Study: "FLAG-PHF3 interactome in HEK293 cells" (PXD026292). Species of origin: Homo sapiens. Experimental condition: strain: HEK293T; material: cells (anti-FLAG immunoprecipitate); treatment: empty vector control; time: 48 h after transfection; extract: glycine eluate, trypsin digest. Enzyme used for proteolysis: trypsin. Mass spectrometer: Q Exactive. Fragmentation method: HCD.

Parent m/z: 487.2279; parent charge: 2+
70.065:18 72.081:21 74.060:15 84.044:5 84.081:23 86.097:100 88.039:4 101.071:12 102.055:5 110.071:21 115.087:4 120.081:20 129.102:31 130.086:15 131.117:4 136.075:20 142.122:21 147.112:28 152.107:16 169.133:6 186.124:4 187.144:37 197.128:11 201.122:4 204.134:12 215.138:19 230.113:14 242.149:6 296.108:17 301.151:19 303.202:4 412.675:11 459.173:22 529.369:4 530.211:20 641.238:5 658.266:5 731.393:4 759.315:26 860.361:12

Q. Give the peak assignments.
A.
mz,ion
147.112,y1
296.108,y2
459.173,y3
530.211,y4
658.266,y5
759.315,y6
860.361,y7
215.138,b2
129.102,y1-H2O
130.086,y1-NH3
641.238,y5-NH3
197.128,b2-H2O
187.144,a2
230.113,int TQ
301.151,int TQA
74.060,imm T
84.044,imm Q-NH3
84.081,imm K-NH3
86.097,imm L/I
101.071,imm Q
136.075,imm Y

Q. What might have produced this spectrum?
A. {"LTTQAYC[+45.9877]K": "almost certain, 99%"}